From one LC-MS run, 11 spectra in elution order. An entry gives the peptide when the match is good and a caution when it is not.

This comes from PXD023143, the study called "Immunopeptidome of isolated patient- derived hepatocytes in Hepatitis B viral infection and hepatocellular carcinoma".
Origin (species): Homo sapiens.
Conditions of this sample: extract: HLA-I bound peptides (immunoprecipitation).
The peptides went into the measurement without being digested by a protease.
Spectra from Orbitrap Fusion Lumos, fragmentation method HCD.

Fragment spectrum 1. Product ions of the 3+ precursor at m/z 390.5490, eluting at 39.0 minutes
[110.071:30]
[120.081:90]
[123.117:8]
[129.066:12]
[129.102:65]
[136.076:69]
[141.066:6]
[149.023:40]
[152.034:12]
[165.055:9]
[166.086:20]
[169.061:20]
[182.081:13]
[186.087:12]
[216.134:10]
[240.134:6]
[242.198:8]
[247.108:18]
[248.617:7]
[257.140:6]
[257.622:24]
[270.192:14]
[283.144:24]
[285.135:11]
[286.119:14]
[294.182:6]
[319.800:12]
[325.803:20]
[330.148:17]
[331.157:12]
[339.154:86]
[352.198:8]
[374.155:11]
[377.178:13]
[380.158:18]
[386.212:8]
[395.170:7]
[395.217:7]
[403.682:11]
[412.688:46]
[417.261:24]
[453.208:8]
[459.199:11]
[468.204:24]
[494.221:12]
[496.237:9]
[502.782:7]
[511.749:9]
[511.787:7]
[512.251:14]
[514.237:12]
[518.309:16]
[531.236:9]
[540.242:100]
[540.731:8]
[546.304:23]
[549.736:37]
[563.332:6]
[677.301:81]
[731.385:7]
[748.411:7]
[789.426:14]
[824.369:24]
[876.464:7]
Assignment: RIFEKDSKF
Est. probability: 0.99
Backbone bonds with an ion: 7 of 8 | Order taken from the database: R1-I2
Peaks accounted for: imm. F 120.081 | y1+ 166.086 | a2+ 242.198 | b2+ 270.192 | y2+ 294.182 | b6-H2O++ 386.212 | b6++ 395.217 | b3+ 417.261 | y4+ 496.237 | b8++ 502.782 | a4+ 518.309 | b4+ 546.304 | b6+ 789.426 | b7+ 876.464
Apparently also in the isolation window: GQYFHSRDY, 3+, precursor 391.51. Ions: y1+ 182.081 | b2+ 186.087 | y3+ 453.208 | y4+ 540.242 | y5+ 677.301 | y6+ 824.369

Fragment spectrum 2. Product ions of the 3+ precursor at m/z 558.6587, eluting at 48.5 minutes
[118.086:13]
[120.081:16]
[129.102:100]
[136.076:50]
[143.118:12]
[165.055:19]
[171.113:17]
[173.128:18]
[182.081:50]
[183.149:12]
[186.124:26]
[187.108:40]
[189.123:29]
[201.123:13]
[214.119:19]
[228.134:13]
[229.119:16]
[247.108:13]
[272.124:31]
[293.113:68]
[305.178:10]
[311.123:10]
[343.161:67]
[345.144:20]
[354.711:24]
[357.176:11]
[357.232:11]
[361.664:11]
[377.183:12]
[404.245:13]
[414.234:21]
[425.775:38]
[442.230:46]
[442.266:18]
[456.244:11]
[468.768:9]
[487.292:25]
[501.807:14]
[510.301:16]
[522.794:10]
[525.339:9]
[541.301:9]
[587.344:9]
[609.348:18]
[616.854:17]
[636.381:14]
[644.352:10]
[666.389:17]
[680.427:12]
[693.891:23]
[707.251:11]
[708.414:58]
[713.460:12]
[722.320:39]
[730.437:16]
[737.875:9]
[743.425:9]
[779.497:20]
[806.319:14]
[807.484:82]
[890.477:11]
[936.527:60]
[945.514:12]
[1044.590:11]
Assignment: DVKVYGKGNPTKVVAV
Est. probability: 0.99
Backbone bonds with an ion: 8 of 15 | Order taken from the database: D1-V2, Y5-N9, P10-K12
Peaks accounted for: y1+ 118.086 | imm. Y 136.076 | y2-H2O+ 171.113 | a2+ 187.108 | y2+ 189.123 | y7++ 357.232 | b4+ 442.266 | y14+++ 487.292 | y12++ 616.854 | b12++ 644.352 | y13++ 666.389 | b13++ 693.891 | y7+ 713.460 | y14++ 730.437 | b14++ 743.425

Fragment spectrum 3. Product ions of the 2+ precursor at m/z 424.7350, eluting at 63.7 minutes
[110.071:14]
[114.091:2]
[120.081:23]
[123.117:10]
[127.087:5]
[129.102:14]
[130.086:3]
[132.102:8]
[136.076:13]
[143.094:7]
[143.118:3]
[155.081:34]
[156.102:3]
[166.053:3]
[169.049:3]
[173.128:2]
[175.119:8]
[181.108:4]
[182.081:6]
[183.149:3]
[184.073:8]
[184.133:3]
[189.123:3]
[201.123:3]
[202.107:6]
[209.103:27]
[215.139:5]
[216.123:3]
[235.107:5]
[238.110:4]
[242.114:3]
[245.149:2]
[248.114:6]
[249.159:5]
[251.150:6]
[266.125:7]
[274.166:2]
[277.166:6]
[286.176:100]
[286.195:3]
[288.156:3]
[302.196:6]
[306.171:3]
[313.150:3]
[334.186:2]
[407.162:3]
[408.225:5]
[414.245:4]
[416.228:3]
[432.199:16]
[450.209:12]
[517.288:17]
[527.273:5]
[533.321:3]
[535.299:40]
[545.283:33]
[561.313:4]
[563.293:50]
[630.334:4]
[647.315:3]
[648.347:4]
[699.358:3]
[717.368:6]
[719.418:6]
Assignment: HAGPSLPGL
Est. probability: 0.99
Backbone bonds with an ion: 6 of 8 | Order taken from the database: H1-A2, P4-S5
Peaks accounted for: imm. H 110.071 | y1-H2O+ 114.091 | internal-GP-CO 127.087 | y1+ 132.102 | internal-GP 155.081 | internal-SL-CO 173.128 | a2+ 181.108 | y2+ 189.123 | internal-SL 201.123 | b2+ 209.103 | internal-GPS 242.114 | b3-H2O+ 248.114 | b3+ 266.125 | y3+ 286.176 | internal-AGPS 313.150 | b5-H2O+ 432.199 | b5+ 450.209 | a6+ 535.299 | b6-H2O+ 545.283 | b6+ 563.293 | b8-H2O+ 699.358 | b8+ 717.368

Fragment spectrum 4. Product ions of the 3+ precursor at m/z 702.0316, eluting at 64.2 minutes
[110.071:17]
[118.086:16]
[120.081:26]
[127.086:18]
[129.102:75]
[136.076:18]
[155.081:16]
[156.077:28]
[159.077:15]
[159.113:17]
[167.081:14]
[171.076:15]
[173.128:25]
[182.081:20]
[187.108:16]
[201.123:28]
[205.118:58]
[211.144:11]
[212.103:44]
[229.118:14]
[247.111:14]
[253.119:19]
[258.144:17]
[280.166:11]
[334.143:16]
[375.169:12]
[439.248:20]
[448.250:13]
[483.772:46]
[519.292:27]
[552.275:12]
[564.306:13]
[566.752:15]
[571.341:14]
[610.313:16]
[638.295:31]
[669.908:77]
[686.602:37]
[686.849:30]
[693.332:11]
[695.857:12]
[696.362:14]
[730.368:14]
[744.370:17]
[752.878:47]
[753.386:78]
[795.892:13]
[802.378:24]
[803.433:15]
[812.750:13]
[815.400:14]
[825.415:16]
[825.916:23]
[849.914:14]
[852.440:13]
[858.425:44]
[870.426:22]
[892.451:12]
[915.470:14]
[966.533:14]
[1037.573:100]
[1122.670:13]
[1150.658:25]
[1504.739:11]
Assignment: AMKEENVKTVLM[Oxidation]NPNIASV
Est. probability: 0.85
Backbone bonds with an ion: 6 of 18 | Order taken from the database: A1-V7, K8-M12, P14-N15, I16-A17
Peaks accounted for: y1+ 118.086 | y2-H2O+ 187.108 | y2+ 205.118 | y3-H2O+ 258.144 | internal-LM[Oxidation]N 375.169 | b12-H2O++ 686.849 | b12++ 695.857 | b12++ isotope 696.362 | b13-NH3++ 744.370 | b13++ 752.878 | b7+ 802.378 | b15-NH3++ 849.914 | b15++ 858.425 | b13+ 1504.739

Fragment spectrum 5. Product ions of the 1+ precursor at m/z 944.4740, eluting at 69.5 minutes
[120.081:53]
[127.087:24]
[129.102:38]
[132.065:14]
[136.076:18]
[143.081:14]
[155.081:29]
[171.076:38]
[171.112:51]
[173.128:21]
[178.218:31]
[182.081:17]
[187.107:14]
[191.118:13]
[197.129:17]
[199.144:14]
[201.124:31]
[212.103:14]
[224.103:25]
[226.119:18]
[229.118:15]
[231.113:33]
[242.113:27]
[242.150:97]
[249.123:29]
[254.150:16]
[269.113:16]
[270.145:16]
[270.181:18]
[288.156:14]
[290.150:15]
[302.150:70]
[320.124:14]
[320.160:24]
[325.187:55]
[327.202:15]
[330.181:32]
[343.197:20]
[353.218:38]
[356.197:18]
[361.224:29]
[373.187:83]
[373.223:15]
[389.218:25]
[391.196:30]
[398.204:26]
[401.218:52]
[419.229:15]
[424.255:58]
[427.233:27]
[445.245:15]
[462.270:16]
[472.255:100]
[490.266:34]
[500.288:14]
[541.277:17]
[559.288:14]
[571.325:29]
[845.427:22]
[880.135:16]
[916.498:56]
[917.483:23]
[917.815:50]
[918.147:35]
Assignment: VAAFTVSSY
Est. probability: 0.99
Backbone bonds with an ion: 6 of 8 | Order taken from the database: V1-A2, V6-S7
Peaks accounted for: imm. F 120.081 | imm. Y 136.076 | b2+ 171.112 | y1+ 182.081 | b3+ 242.150 | y2+ 269.113 | internal-TVS-H2O 270.145 | internal-TVS 288.156 | internal-AAF 290.150 | internal-AFT-H2O 302.150 | internal-AFT 320.160 | a4+ 361.224 | b4+ 389.218 | internal-AAFT 391.196 | internal-AFTV 419.229 | a5+ 462.270 | b5-H2O+ 472.255 | b5+ 490.266 | b6-H2O+ 571.325

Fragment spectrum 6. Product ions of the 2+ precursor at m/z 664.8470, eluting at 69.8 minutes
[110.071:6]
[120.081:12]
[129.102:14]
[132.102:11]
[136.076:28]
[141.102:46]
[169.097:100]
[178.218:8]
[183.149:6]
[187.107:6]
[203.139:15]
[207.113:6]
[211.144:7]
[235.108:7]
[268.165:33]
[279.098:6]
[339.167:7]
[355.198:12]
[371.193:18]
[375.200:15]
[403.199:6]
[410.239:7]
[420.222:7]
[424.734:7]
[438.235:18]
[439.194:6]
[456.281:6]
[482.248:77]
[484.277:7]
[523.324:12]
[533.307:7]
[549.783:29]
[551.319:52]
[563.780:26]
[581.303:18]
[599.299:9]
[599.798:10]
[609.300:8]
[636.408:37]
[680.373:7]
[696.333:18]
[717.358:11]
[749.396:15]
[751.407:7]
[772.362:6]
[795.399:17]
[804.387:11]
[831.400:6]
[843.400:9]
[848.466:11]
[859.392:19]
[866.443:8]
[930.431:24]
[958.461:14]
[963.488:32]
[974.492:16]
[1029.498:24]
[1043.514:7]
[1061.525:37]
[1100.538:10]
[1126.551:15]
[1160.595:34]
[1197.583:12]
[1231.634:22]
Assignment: PAVSGLSHVDYAL
Est. probability: 0.99
Backbone bonds with an ion: 11 of 12 | Order taken from the database: G5-L6
Peaks accounted for: imm. H 110.071 | y1+ 132.102 | imm. Y 136.076 | a2+ 141.102 | b2+ 169.097 | internal-VS 187.107 | y2+ 203.139 | internal-YA-CO 207.113 | internal-YA 235.108 | b3+ 268.165 | internal-DY 279.098 | b4+ 355.198 | b8++ 375.200 | b9++ 424.734 | internal-SHVD 439.194 | b10++ 482.248 | b11++ 563.780 | b12++ 599.299 | b12++ isotope 599.798 | y6+ 717.358 | b8+ 749.396 | y7+ 804.387 | b9+ 848.466 | b10+ 963.488 | y9+ 974.492 | y10-H2O+ 1043.514 | y10+ 1061.525 | b11+ 1126.551 | y11+ 1160.595 | b12+ 1197.583 | y12+ 1231.634

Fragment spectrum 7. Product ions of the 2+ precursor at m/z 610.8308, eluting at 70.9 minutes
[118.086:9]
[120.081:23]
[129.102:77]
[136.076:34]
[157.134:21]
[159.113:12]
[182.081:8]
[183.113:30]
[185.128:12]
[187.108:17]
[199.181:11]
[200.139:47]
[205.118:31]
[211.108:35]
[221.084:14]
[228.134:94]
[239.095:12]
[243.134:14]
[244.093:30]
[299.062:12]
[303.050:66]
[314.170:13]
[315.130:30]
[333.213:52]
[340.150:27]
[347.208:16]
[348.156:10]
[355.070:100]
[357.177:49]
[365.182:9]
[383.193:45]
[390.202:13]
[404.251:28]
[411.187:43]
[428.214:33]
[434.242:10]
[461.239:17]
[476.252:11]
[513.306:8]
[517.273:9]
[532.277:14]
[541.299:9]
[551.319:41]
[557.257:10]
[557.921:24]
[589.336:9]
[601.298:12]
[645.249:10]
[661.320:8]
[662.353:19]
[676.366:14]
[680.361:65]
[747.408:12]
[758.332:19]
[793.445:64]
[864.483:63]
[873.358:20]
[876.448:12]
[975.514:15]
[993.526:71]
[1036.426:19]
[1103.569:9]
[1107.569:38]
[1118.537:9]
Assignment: LNEALEFAKSV
Est. probability: 0.99
Backbone bonds with an ion: 10 of 10 | Order taken from the database: none
Peaks accounted for: y1+ 118.086 | imm. F 120.081 | internal-AL-CO 157.134 | internal-AL 185.128 | y2-H2O+ 187.108 | a2+ 200.139 | y2+ 205.118 | b2-NH3+ 211.108 | b2+ 228.134 | internal-LE 243.134 | internal-NE 244.093 | internal-EAL 314.170 | internal-NEA 315.130 | y3+ 333.213 | b3-NH3+ 340.150 | internal-FAK 347.208 | internal-EFA 348.156 | b3+ 357.177 | internal-LEF 390.202 | y4+ 404.251 | b4-NH3+ 411.187 | b4+ 428.214 | internal-FAKS 434.242 | internal-ALEF 461.239 | internal-EFAK 476.252 | a5+ 513.306 | b5+ 541.299 | y5+ 551.319 | y6-H2O+ 662.353 | y6+ 680.361 | y7+ 793.445 | y8+ 864.483 | y9-H2O+ 975.514 | y9+ 993.526 | b10+ 1103.569 | y10+ 1107.569

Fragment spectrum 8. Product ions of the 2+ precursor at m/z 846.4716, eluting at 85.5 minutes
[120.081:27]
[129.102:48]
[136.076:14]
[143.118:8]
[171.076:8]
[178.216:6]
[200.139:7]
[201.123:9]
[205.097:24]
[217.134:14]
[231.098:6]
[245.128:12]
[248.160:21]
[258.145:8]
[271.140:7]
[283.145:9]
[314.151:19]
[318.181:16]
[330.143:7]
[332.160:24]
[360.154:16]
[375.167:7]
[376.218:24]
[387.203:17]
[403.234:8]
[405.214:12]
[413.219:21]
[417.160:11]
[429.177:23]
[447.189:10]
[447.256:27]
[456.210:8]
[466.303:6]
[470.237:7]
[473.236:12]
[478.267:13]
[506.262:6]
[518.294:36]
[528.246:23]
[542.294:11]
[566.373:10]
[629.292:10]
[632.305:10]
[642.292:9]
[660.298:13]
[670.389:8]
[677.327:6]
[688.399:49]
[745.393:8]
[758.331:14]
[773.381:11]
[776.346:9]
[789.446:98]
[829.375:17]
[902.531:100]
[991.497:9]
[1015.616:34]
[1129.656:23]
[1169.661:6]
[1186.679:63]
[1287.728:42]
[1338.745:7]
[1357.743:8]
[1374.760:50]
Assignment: FGISTGNLITGLAAGAKT
Est. probability: 0.99
Backbone bonds with an ion: 13 of 17 | Order taken from the database: F1-G2, G11-L12, G15-A16, K17-T18
Peaks accounted for: imm. F 120.081 | internal-AK 200.139 | internal-IS 201.123 | b2+ 205.097 | y2+ 248.160 | internal-GIS 258.145 | internal-AAGA 271.140 | b3+ 318.181 | internal-STGN 360.154 | y4+ 376.218 | b4-H2O+ 387.203 | b4+ 405.214 | y5+ 447.256 | a5+ 478.267 | b5+ 506.262 | y6+ 518.294 | b7-NH3+ 660.298 | y8-H2O+ 670.389 | b7+ 677.327 | y8+ 688.399 | b8-NH3+ 773.381 | y9+ 789.446 | y10+ 902.531 | y11+ 1015.616 | y12+ 1129.656 | y13-NH3+ 1169.661 | y13+ 1186.679 | y14+ 1287.728 | y15-NH3+ 1357.743 | y15+ 1374.760

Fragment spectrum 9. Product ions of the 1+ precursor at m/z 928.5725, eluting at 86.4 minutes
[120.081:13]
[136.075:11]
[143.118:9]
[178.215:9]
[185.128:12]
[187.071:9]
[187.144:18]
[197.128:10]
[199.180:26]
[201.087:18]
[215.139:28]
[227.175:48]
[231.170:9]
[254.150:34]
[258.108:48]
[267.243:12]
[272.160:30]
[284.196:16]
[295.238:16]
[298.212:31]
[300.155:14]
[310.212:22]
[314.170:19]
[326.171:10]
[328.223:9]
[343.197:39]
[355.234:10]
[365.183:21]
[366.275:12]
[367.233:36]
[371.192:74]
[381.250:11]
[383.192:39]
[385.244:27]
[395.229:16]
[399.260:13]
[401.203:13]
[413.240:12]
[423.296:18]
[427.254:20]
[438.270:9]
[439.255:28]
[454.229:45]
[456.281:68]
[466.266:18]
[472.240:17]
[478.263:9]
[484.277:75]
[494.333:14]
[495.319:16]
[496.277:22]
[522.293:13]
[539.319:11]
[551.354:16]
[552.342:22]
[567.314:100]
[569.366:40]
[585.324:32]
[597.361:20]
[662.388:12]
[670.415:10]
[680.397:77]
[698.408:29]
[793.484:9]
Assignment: ALSLLAEVL
Est. probability: 0.60
Also possible: ILAEGITIV - 0.25
The evidence is split between these peptides.
Peaks accounted for for the first candidate: b2+ 185.128 | y2+ 231.170 | b3+ 272.160 | b4-H2O+ 367.233 | b4+ 385.244 | y4-H2O+ 413.240 | b6-H2O+ 551.354 | b6+ 569.366 | a7+ 670.415 | b7-H2O+ 680.397 | b7+ 698.408

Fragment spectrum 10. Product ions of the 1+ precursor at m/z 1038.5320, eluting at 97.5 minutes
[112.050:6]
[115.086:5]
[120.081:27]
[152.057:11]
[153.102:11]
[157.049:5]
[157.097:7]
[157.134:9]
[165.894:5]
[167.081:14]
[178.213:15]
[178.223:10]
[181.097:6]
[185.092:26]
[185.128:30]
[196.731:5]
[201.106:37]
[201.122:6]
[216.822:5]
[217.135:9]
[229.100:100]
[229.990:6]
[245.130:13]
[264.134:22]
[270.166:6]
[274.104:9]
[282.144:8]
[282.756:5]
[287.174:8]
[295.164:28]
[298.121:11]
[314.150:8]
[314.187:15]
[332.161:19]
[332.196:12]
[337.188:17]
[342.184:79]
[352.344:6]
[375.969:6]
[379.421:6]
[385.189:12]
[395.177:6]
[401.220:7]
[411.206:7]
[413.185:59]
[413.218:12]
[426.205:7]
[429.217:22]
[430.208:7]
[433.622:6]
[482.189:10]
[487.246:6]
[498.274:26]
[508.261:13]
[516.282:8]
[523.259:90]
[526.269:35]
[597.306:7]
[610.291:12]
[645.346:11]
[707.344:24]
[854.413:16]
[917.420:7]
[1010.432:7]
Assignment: AIFPSPMLY
Est. probability: 0.99
Backbone bonds with an ion: 6 of 8 | Order taken from the database: A1-I2, L8-Y9
Peaks accounted for: imm. F 120.081 | a2+ 157.134 | b2+ 185.128 | internal-PSP-H2O 264.134 | internal-PSP 282.144 | y2+ 295.164 | internal-FPS-H2O 314.150 | internal-FPS 332.161 | b3+ 332.196 | internal-PML 342.184 | internal-PSPM 413.185 | y3+ 426.205 | internal-FPSP 429.217 | b5-H2O+ 498.274 | b5+ 516.282 | y4+ 523.259 | internal-PSPML 526.269 | y5+ 610.291 | y6+ 707.344 | y7+ 854.413

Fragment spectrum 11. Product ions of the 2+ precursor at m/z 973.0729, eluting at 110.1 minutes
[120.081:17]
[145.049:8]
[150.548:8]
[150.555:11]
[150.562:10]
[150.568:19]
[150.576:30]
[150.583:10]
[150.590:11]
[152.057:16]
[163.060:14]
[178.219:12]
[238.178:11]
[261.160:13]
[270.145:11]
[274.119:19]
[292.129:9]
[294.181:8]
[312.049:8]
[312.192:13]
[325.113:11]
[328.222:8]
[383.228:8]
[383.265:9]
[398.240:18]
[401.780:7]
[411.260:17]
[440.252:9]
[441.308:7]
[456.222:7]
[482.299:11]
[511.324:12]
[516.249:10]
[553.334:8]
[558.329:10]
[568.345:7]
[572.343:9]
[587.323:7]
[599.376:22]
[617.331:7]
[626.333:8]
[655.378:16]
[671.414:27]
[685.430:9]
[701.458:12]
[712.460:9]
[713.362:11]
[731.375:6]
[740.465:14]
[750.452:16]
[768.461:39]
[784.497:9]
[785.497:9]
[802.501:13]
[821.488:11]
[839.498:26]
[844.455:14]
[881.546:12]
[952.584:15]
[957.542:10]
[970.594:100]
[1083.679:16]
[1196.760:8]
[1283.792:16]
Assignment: GSFLGSLSLLPATKLGSIAI
Est. probability: 0.90
Backbone bonds with an ion: 7 of 19 | Order taken from the database: G1-F3, L4-L7, P11-A12, K14-I20
Peaks accounted for: imm. F 120.081 | internal-PAT 270.145 | b3-H2O+ 274.119 | b3+ 292.129 | internal-LPAT 383.228 | internal-PATK 398.240 | internal-SLLP 411.260 | internal-PATKL 511.324 | internal-PATKLG 568.345 | y7+ 701.458 | b8-H2O+ 731.375 | y8-H2O+ 784.497 | y8+ 802.501 | b9-H2O+ 844.455 | y10-H2O+ 952.584 | b10-H2O+ 957.542 | y10+ 970.594 | y11+ 1083.679 | y12+ 1196.760 | y13+ 1283.792